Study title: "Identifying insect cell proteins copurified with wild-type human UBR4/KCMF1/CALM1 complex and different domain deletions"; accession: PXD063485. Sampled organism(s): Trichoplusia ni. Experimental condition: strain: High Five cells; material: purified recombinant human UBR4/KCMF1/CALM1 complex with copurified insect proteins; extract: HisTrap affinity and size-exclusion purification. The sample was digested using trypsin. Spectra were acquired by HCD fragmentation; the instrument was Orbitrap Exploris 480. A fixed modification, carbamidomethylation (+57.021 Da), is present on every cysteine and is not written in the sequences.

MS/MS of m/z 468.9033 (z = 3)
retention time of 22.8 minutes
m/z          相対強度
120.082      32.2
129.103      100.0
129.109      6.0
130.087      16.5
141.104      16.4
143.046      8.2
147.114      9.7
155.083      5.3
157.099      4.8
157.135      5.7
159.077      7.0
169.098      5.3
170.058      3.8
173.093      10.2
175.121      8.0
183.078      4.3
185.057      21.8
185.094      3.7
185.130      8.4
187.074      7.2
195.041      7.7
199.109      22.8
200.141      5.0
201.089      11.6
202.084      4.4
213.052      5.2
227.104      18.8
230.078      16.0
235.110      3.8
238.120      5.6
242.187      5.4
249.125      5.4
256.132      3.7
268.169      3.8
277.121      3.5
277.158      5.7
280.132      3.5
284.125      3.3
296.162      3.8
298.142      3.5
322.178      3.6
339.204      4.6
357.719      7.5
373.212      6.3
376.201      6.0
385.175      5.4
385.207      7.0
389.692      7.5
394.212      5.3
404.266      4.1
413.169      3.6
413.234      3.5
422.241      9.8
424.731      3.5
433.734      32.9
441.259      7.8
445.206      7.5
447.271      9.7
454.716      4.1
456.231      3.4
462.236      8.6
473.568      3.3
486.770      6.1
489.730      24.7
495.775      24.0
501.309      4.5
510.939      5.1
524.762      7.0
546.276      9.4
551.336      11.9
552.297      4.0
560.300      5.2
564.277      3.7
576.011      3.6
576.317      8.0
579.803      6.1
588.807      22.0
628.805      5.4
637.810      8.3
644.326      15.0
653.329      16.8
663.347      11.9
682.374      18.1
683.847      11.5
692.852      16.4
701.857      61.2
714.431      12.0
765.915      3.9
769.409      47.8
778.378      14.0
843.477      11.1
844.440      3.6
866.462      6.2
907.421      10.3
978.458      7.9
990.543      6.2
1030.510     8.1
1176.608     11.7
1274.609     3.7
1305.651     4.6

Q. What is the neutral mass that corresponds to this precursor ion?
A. Using (m/z − 1.00728) × 3, the mass is 1403.688 Da.

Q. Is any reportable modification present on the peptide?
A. Modifications to report: none.

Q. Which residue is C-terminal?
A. Lysine (K).

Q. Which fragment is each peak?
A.
129.103 y1-18
130.087 y1-17
147.114 y1
173.093 a2
183.078 b2-18
201.089 b2
296.162 b3-18
389.692 y7^2+
445.206 y8-18^2+
447.271 y4
489.730 y9^2+
546.276 y10^2+
576.317 y5
663.347 y6
778.378 y7
907.421 y8
978.458 y9

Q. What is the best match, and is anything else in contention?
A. EAILAEDSEGSRK 0.99